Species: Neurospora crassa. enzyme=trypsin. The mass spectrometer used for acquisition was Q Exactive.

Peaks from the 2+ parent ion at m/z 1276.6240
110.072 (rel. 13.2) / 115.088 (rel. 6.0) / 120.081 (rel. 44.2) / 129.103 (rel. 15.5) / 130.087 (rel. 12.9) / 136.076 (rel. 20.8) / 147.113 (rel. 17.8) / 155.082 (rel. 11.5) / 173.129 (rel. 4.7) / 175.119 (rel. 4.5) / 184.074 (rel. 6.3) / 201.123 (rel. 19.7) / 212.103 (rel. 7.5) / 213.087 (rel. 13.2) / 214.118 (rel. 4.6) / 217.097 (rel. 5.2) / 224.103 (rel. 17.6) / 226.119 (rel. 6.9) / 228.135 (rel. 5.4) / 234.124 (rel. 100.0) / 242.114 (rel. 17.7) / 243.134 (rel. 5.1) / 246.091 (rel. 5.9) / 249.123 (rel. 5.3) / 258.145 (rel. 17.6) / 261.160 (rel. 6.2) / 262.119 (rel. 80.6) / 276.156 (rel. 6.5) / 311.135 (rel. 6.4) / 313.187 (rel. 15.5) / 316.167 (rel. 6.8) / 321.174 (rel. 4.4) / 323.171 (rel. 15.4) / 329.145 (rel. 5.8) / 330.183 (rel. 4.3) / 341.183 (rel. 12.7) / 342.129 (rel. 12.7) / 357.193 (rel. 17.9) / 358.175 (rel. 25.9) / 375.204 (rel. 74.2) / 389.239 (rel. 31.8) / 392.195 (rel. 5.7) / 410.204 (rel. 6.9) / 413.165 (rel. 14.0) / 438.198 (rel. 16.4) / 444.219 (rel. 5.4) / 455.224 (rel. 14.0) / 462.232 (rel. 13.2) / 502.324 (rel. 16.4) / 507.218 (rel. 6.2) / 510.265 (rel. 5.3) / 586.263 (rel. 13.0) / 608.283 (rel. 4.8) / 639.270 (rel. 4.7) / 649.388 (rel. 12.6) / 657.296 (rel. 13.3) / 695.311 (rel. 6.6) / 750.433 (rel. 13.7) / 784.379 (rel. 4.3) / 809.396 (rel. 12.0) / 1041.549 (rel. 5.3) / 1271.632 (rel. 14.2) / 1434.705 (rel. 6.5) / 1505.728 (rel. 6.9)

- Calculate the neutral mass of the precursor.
  Neutral mass = 2 × (m/z − 1.00728) = 2551.233 Da.

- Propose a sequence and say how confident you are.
  - NFLSPGSVNMAYTEYQTFILEK | 0.99

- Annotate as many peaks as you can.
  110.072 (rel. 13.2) none / 115.088 (rel. 6.0) none / 120.081 (rel. 44.2) imm F / 129.103 (rel. 15.5) y1-H2O / 130.087 (rel. 12.9) y1-NH3 / 136.076 (rel. 20.8) imm Y / 147.113 (rel. 17.8) y1 / 155.082 (rel. 11.5) PG internal / 173.129 (rel. 4.7) LS-CO internal / 175.119 (rel. 4.5) none / 184.074 (rel. 6.3) none / 201.123 (rel. 19.7) LS internal / 212.103 (rel. 7.5) none / 213.087 (rel. 13.2) none / 214.118 (rel. 4.6) VN internal / 217.097 (rel. 5.2) none / 224.103 (rel. 17.6) SPG-H2O internal / 226.119 (rel. 6.9) none / 228.135 (rel. 5.4) none / 234.124 (rel. 100.0) a2 / 242.114 (rel. 17.7) SPG internal / 243.134 (rel. 5.1) LE internal / 246.091 (rel. 5.9) NM internal / 249.123 (rel. 5.3) TF internal / 258.145 (rel. 17.6) y2-H2O / 261.160 (rel. 6.2) FL internal / 262.119 (rel. 80.6) b2 / 276.156 (rel. 6.5) y2 / 311.135 (rel. 6.4) none / 313.187 (rel. 15.5) none / 316.167 (rel. 6.8) none / 321.174 (rel. 4.4) none / 323.171 (rel. 15.4) none / 329.145 (rel. 5.8) SPGS internal / 330.183 (rel. 4.3) none / 341.183 (rel. 12.7) none / 342.129 (rel. 12.7) none / 357.193 (rel. 17.9) b3-H2O / 358.175 (rel. 25.9) b3-NH3 / 375.204 (rel. 74.2) b3 / 389.239 (rel. 31.8) y3 / 392.195 (rel. 5.7) none / 410.204 (rel. 6.9) none / 413.165 (rel. 14.0) none / 438.198 (rel. 16.4) none / 444.219 (rel. 5.4) b4-H2O / 455.224 (rel. 14.0) PGSVN internal / 462.232 (rel. 13.2) b4 / 502.324 (rel. 16.4) y4 / 507.218 (rel. 6.2) none / 510.265 (rel. 5.3) none / 586.263 (rel. 13.0) PGSVNM internal / 608.283 (rel. 4.8) none / 639.270 (rel. 4.7) none / 649.388 (rel. 12.6) y5 / 657.296 (rel. 13.3) none / 695.311 (rel. 6.6) none / 750.433 (rel. 13.7) y6 / 784.379 (rel. 4.3) b8-H2O / 809.396 (rel. 12.0) none / 1041.549 (rel. 5.3) y8 / 1271.632 (rel. 14.2) y10 / 1434.705 (rel. 6.5) y11 / 1505.728 (rel. 6.9) y12

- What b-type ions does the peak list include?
  b2, b3 and b4.